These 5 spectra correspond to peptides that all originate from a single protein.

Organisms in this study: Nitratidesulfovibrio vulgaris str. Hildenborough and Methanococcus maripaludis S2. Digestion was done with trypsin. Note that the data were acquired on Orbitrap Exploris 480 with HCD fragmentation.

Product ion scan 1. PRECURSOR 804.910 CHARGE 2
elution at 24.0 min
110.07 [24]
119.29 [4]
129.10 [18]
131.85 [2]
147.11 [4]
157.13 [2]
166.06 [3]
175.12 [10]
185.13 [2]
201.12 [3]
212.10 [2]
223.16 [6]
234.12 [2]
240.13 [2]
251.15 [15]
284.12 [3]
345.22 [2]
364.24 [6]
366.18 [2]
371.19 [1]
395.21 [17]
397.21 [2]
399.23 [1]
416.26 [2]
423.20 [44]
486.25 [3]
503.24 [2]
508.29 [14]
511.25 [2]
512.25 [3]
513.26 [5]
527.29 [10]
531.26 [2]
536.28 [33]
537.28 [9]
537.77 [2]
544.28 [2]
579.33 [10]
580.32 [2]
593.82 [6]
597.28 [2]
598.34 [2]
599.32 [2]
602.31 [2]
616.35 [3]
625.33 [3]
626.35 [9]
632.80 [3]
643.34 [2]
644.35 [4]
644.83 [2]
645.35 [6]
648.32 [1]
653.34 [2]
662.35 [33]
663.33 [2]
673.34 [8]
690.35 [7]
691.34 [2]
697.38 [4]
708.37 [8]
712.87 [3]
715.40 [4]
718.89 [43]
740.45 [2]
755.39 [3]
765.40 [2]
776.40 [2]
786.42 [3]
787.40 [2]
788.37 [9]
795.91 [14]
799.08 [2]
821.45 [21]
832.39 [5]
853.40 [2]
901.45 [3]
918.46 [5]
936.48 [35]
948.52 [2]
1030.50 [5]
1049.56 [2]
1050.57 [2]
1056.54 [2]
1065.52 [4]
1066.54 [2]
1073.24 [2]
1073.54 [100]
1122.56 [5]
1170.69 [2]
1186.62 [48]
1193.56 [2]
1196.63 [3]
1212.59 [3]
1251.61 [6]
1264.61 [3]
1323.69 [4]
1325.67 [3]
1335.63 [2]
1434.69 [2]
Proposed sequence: GDIHLHDLEYAAVR (99%)
Peak assignments: imm. H = 110.07, y1 = 175.12, int IH-CO = 223.16, int IH = 251.15, y3 = 345.22, int IHL = 364.24, int DIH = 366.18, a4 = 395.21, y4 = 416.26, b4 = 423.20, int HLHD = 503.24, a5 = 508.29, b5 = 536.28, y9^2+ = 537.28, y5 = 579.33, y10^2+ = 593.82, b10^2+ = 597.28, b11^2+ = 632.80, a6 = 645.35, y11-H2O^2+ = 653.34, y11^2+ = 662.35, b6 = 673.34, y6-H2O = 690.35, y6-NH3 = 691.34, y6 = 708.37, y12^2+ = 718.89, y13^2+ = 776.40, b7 = 788.37, parent-H2O^2+ = 795.91, y7 = 821.45, b8 = 901.45, y8-H2O = 918.46, y8 = 936.48, b9 = 1030.50, y9 = 1073.54, y10 = 1186.62, b10 = 1193.56, b11 = 1264.61, y11 = 1323.69, b12 = 1335.63, b13 = 1434.69

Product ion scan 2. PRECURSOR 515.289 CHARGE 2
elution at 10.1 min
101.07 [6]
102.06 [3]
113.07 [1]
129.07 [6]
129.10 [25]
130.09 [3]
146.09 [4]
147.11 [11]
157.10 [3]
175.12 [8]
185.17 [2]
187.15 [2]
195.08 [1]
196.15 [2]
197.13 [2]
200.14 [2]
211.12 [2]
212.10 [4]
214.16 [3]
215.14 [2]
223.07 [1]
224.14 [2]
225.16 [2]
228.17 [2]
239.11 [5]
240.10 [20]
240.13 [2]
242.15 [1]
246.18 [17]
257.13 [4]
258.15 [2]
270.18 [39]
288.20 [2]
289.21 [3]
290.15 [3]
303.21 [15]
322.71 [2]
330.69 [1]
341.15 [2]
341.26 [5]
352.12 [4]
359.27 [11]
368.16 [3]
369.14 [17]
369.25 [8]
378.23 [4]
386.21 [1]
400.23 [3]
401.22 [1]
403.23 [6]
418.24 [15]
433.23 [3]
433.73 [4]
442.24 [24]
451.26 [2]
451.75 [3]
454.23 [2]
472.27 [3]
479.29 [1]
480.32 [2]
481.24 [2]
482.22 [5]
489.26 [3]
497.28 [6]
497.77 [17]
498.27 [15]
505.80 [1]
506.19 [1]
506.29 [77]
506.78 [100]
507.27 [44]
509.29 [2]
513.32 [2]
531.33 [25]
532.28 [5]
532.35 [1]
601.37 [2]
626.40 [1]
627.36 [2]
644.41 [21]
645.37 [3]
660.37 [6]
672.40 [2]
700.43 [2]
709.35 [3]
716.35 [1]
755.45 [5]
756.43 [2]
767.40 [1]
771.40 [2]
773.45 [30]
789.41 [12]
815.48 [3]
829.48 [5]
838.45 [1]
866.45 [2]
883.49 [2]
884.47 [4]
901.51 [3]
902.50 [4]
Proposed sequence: QQELLDRK (99%)
Peak assignments: a1 = 101.07, imm. E = 102.06, y1-H2O = 129.10, y1-NH3 = 130.09, y1 = 147.11, b2-H2O = 239.11, b2-NH3 = 240.10, b2 = 257.13, y2 = 303.21, y5^2+ = 322.71, b3-H2O = 368.16, b3-NH3 = 369.14, y6-H2O^2+ = 378.23, y3-H2O = 400.23, y3-NH3 = 401.22, y3 = 418.24, b7-H2O^2+ = 433.23, b7-NH3^2+ = 433.73, b7^2+ = 442.24, y7^2+ = 451.26, b4-H2O = 481.24, b4-NH3 = 482.22, parent-H2O^2+ = 506.29, parent-NH3^2+ = 506.78, y4-H2O = 513.32, y4 = 531.33, y5-H2O = 626.40, y5 = 644.41, b6-H2O = 709.35, y6-H2O = 755.45, y6-NH3 = 756.43, y6 = 773.45, b7-NH3 = 866.45, y7 = 901.51, y7 isotope = 902.50

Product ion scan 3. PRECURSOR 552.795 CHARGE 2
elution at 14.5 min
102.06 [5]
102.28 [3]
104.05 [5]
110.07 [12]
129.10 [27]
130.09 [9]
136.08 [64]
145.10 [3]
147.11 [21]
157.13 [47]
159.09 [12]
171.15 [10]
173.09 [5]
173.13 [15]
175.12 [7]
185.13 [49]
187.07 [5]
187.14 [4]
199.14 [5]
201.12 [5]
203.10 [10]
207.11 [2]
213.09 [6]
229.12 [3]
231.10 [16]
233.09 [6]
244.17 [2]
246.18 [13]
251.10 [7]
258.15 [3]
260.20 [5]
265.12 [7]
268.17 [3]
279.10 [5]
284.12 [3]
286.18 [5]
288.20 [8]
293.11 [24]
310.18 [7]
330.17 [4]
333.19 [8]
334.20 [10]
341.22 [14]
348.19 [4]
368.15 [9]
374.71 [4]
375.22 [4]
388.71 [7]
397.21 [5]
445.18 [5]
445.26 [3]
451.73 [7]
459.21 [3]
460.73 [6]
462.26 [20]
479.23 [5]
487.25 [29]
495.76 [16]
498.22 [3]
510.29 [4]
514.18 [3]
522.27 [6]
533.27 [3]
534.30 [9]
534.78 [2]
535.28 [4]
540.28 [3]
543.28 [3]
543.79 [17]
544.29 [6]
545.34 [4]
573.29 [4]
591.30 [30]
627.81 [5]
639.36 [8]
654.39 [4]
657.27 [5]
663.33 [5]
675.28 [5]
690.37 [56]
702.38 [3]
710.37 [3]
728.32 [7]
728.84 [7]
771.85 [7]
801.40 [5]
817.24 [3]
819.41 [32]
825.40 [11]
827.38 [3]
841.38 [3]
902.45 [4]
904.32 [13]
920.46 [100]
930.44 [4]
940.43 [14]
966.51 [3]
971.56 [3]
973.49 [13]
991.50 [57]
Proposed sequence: IATEVESEVK (99%)
Peak assignments: imm. E = 102.06, y1-H2O = 129.10, y1-NH3 = 130.09, int AT-CO = 145.10, y1 = 147.11, a2 = 157.13, int AT = 173.09, b2 = 185.13, int EV-CO = 201.12, int TE-CO = 203.10, int TE-H2O = 213.09, int EV = 229.12, int TE = 231.10, y2 = 246.18, b3-H2O = 268.17, b3 = 286.18, int TEV = 330.17, y3 = 375.22, b4-H2O = 397.21, y8-H2O^2+ = 451.73, int TEVE = 459.21, y8^2+ = 460.73, y4 = 462.26, y9-H2O^2+ = 487.25, parent-H2O^2+ = 543.79, y5-H2O = 573.29, y5 = 591.30, y6 = 690.37, y7-H2O = 801.40, y7 = 819.41, y8-H2O = 902.45, y8 = 920.46, y9-H2O = 973.49, y9 = 991.50

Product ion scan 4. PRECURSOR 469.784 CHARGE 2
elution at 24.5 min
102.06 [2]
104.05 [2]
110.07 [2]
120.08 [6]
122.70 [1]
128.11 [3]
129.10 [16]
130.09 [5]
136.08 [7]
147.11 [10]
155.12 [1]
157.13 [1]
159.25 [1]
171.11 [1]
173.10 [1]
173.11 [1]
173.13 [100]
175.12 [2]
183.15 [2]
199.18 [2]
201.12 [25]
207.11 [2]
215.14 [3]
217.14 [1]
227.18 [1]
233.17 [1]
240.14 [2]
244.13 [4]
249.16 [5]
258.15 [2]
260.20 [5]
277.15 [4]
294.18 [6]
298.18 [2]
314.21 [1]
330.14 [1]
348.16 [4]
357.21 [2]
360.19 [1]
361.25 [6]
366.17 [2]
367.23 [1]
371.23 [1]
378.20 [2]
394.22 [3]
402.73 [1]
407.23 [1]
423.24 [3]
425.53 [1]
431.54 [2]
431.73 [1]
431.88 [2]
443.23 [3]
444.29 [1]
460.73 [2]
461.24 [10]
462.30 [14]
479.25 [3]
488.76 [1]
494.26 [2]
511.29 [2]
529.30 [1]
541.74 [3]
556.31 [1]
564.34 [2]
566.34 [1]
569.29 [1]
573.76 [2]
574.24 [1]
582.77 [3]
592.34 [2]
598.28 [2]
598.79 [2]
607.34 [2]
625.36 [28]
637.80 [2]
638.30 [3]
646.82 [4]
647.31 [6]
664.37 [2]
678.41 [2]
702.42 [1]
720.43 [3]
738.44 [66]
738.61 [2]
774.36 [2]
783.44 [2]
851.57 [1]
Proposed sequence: SILYTTLK (99%)
Peak assignments: y1-H2O = 129.10, y1-NH3 = 130.09, imm. Y = 136.08, y1 = 147.11, a2 = 173.13, int IL-CO = 199.18, b2 = 201.12, int TL = 215.14, int IL = 227.18, int LY-CO = 249.16, y2 = 260.20, int LY = 277.15, b3 = 314.21, int LYT-H2O = 360.19, y3 = 361.25, int LYT = 378.20, y4 = 462.30, int LYTT = 479.25, y5-H2O = 607.34, y5 = 625.36, y6-H2O = 720.43, y6 = 738.44

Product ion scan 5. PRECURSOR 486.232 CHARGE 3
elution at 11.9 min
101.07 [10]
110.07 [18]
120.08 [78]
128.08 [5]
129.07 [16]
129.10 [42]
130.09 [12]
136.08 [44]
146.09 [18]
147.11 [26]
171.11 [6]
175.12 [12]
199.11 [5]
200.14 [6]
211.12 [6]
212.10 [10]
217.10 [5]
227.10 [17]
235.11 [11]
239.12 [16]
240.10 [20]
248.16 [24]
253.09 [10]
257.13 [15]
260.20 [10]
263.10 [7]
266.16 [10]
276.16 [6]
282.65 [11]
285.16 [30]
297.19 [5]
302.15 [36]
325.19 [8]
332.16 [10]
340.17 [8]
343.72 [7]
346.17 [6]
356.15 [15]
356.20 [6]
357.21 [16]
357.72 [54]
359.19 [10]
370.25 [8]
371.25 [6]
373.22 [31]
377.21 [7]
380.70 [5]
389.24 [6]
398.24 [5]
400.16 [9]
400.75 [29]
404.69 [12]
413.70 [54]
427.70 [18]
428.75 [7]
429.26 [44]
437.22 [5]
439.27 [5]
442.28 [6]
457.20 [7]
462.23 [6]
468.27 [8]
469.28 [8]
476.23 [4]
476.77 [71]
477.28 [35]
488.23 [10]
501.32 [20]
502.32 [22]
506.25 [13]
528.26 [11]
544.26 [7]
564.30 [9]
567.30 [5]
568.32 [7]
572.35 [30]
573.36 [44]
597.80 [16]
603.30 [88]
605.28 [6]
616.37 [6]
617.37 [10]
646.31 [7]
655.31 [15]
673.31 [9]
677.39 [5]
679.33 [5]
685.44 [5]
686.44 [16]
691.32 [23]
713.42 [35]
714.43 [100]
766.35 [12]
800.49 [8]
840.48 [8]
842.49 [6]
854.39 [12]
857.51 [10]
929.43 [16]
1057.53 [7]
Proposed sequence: FDHKYYPEETK (99%)
Peak assignments: imm. H = 110.07, imm. F = 120.08, y1-H2O = 129.10, y1-NH3 = 130.09, imm. Y = 136.08, y1 = 147.11, a2 = 235.11, y2 = 248.16, b2 = 263.10, y5^2+ = 302.15, b5^2+ = 346.17, int PEE = 356.15, y3-H2O = 359.19, y3 = 377.21, b3 = 400.16, b6^2+ = 427.70, int PEET = 457.20, b7^2+ = 476.23, y4-H2O = 488.23, y4 = 506.25, b4 = 528.26, int DHKY = 544.26, y9^2+ = 597.80, y5 = 603.30, y10-H2O^2+ = 646.31, y10^2+ = 655.31, b5-H2O = 673.31, b5 = 691.32, b6 = 854.39, y7 = 929.43, y8 = 1057.53

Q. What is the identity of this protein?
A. Anaerobic Ribonucleoside-triphosphate reductase (nrdD, Q6M0P2, Methanococcus maripaludis).

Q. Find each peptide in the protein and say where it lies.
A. SILYTTLK (65-72), IATEVESEVK (127-136), GDIHLHDLEYAAVR (228-241), FDHKYYPEETK (615-625), QQELLDRK (755-762).

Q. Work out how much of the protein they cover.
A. 7% of the protein: 51 of 770 residues.